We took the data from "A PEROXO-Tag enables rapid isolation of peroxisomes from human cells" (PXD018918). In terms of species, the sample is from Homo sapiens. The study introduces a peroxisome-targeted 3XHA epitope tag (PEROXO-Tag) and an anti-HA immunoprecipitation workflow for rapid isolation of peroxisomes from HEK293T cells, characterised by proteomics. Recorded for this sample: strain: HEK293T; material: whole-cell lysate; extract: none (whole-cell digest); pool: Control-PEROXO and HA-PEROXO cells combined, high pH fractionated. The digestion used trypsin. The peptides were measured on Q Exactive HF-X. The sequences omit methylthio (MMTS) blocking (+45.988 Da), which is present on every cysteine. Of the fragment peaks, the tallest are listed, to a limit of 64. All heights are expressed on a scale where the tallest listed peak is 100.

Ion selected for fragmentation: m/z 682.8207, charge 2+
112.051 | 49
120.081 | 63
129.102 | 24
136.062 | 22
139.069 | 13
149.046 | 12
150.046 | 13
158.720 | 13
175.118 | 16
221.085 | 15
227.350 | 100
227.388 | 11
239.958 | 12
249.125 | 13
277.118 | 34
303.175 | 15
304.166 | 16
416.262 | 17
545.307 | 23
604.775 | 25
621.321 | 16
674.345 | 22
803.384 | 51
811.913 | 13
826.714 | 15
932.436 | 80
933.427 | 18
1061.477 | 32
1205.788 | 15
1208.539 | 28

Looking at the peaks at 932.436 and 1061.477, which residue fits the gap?
Observed 129.041, residue mass 129.043, matched to glutamate (E).

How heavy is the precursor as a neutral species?
Computed: 1363.627 Da. Method: (m/z − 1.00728) × 2.

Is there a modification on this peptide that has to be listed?
No modifications to list.

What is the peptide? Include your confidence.
GVFEEEEELQR (0.99)

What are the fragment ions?
175.118 -> y(1), 303.175 -> y(2), 416.262 -> y(3), 545.307 -> y(4), 674.345 -> y(5), 803.384 -> y(6), 932.436 -> y(7), 1061.477 -> y(8), 1208.539 -> y(9), 604.775 -> y(9)^2, 304.166 -> b(3), 129.102 -> a(2), 249.125 -> int FE-CO, 277.118 -> int FE, 120.081 -> immonium F

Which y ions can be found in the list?
y1, y2, y3, y4, y5, y6, y7, y8 and y9.

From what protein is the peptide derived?
Poly(A) polymerase alpha (PAPOLA, P51003), residues 50 to 60; the same sequence is also encoded elsewhere (other genes: 1).